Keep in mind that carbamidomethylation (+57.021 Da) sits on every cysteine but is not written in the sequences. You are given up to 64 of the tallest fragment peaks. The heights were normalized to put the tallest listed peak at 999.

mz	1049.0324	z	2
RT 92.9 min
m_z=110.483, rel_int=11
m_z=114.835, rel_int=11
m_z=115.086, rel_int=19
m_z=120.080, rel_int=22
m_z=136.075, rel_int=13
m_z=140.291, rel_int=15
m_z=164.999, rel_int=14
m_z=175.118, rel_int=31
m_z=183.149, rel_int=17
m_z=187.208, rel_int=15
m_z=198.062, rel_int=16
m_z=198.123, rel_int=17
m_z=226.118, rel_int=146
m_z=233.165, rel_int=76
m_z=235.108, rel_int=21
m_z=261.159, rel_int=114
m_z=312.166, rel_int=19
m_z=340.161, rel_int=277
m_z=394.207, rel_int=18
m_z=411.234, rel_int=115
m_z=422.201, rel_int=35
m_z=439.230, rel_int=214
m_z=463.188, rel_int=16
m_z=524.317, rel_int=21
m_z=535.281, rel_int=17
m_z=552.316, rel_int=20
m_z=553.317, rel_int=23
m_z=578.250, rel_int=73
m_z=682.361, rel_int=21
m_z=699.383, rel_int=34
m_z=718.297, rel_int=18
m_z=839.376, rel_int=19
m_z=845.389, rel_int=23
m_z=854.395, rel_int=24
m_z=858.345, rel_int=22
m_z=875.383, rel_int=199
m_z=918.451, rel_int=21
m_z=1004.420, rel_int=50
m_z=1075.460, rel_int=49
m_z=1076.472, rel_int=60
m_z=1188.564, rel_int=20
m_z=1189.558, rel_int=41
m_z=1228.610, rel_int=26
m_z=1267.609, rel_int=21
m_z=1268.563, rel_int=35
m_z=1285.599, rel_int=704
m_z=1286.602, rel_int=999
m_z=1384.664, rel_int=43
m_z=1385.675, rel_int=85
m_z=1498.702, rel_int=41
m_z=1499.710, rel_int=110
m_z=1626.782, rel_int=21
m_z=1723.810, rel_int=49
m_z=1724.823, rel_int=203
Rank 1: LFIPQNVPLAEPAEGCWR
Certainty: secure
Mods: only the fixed ones | Elemental formula: C96H145N25O26S | Monoisotopic mass: 2096.0513 Da | Error: -0.5 ppm | Share of listed intensity explained: 71% | Bonds covered: 11 of 17 | From protein: Uncharacterized protein (TGME49_234230, S8EWV4) | Organism: Toxoplasma gondii | Observed mass: 2096.050 Da
Assignments:
120.08 imm F
175.12 y1
233.17 a2
261.16 b2
340.16 int. PQN
439.23 int. PQNV
578.25 y4
858.35 y7-NH3
875.38 y7
1004.42 y8
1075.46 y9
1076.47 y9 M+1
1268.56 y11-NH3
1285.60 y11
1286.60 y11 M+1
1384.66 y12
1498.70 y13
1626.78 y14
1723.81 y15

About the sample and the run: Sample organism: Toxoplasma gondii ME49. Recorded for this sample: strain: ME49; extract: in-gel tryptic digest. enzyme=trypsin. The experiment used Orbitrap Eclipse as its mass spectrometer.